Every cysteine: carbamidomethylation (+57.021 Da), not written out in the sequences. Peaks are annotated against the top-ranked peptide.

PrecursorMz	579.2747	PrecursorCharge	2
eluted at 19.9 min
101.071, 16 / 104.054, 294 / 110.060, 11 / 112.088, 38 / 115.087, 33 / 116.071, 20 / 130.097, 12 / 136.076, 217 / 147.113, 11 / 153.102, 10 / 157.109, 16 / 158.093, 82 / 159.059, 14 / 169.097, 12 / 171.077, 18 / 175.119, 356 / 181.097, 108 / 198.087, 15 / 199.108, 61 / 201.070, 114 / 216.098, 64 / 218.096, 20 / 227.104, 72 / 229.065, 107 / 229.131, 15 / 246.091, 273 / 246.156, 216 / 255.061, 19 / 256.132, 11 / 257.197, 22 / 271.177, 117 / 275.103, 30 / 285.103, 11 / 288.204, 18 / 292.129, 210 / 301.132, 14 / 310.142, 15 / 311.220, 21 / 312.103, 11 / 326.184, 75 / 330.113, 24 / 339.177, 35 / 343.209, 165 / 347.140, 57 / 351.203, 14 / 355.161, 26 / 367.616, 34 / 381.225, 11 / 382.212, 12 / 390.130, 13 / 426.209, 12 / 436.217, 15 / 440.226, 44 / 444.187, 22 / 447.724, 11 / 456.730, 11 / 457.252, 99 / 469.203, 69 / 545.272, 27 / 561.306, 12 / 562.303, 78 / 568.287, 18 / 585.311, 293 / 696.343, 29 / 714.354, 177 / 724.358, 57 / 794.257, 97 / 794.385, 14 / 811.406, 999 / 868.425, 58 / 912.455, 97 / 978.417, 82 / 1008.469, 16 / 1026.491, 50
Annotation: [(175.119, "y1"), (246.156, "y2"), (343.209, "y3"), (457.252, "y4"), (585.311, "y5"), (714.354, "y6"), (811.406, "y7"), (912.455, "y8"), (456.730, "y8^2"), (1026.491, "y9"), (246.091, "b2"), (347.140, "b3"), (444.187, "b4"), (157.109, "y1-H2O"), (158.093, "y1-NH3"), (229.131, "y2-NH3"), (326.184, "y3-NH3"), (440.226, "y4-NH3"), (568.287, "y5-NH3"), (696.343, "y6-H2O"), (794.385, "y7-NH3"), (447.724, "y8-H2O^2"), (229.065, "b2-NH3"), (330.113, "b3-NH3"), (218.096, "a2"), (169.097, "PA internal"), (181.097, "TP-H2O internal"), (198.087, "NT-H2O internal"), (199.108, "TP internal"), (216.098, "NT internal"), (227.104, "PE internal"), (355.161, "PEQ internal"), (469.203, "PEQN internal"), (101.071, "immonium Q"), (104.054, "immonium M"), (112.088, "immonium R-NH3")]
Sequences that fit:
#1 MNTPEQNPAR: 99%
Modified residues: none
Calculated monoisotopic mass: 1156.5295 Da
Mass error: +4.6 ppm
Bonds covered: 9 of 9
Source protein: UDP-4-keto-6-deoxy-N-acetylglucosamine 4-aminotransferase (HMPREF9195_01689, A0AA87NPG8)
Protein positions: 1-10
Neutral mass: 1156.535 Da
Order not fixed by the main ion series: none

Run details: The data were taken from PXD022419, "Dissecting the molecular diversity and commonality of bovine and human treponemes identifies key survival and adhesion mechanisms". Cell pellets lysed in SDS/DTT with heating and sonication, FASP digestion with trypsin, desalted; nanoLC on a 50 cm C18 column with a 90 min gradient; Q Exactive data-dependent top-10 HCD. Protein digestion was performed with trypsin. MS used: Q Exactive.